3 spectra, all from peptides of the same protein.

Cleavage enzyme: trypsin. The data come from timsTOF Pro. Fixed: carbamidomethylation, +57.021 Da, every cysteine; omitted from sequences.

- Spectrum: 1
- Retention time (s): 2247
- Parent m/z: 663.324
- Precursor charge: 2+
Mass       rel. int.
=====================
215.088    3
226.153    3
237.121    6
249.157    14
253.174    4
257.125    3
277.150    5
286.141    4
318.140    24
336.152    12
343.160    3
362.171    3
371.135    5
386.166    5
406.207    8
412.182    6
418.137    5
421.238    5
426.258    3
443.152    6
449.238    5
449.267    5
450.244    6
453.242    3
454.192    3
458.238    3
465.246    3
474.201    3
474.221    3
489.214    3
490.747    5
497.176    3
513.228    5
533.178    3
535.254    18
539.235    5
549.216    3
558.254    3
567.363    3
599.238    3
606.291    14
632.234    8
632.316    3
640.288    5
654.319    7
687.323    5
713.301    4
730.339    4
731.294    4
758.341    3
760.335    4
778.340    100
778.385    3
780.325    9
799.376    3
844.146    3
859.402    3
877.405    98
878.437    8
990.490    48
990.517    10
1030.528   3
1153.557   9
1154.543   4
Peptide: ATYIVDGAECVK (0.99)
Matched peaks:
- y7, 778.340
- y8, 877.405
- y9, 990.490
- b3-H2O, 318.140
- y4, 535.254
- y5, 606.291
- b3, 336.152
- y10, 1153.557
- y3, 406.207
- precursor-H2O++, 654.319
- b4, 449.238
- internal GAEC, 418.137
- y7-H2O, 760.335
- internal VDGA, 343.160
- y8-H2O, 859.402

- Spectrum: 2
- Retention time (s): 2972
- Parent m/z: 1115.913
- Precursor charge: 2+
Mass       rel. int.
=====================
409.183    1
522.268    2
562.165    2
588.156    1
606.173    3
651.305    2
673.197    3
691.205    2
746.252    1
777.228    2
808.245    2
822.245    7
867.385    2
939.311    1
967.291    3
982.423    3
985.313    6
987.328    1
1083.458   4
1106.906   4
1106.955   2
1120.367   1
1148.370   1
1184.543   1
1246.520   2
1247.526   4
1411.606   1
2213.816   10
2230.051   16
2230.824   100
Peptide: SEDDDEMYYTDSEEIM(ox)SR (0.99)
Matched peaks:
- precursor, 2230.824
- b7, 822.245
- b8, 985.313
- precursor-H2O++, 1106.906
- y9, 1083.458
- y8, 982.423
- b8-H2O, 967.291
- b6-H2O, 673.197
- y5, 651.305
- b6, 691.205
- y10, 1246.520
- y7, 867.385
- b5, 562.165
- y4, 522.268
- b9, 1148.370
- a9, 1120.367
- y3, 409.183

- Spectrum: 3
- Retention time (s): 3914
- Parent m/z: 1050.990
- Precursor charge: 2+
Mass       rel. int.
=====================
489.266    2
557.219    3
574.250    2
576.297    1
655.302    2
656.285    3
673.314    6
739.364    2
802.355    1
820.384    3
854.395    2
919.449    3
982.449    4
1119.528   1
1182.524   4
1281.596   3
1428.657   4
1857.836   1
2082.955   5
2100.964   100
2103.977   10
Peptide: VGSSENVFVEAQDYSGGDLK (0.99)
Matched peaks:
- precursor, 2100.964
- b7, 673.314
- y13, 1428.657
- y11, 1182.524
- y9, 982.449
- b8, 820.384
- b9, 919.449
- b7-NH3, 656.285
- b6-NH3, 557.219
- y12, 1281.596
- y8, 854.395
- b6, 574.250
- b7-H2O, 655.302
- y5, 489.266
- y7, 739.364
- b11, 1119.528
- y17, 1857.836
- y6, 576.297

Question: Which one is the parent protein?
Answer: Complement C3-like (LOC109052108, A0A9Q9YH83, Cyprinus carpio).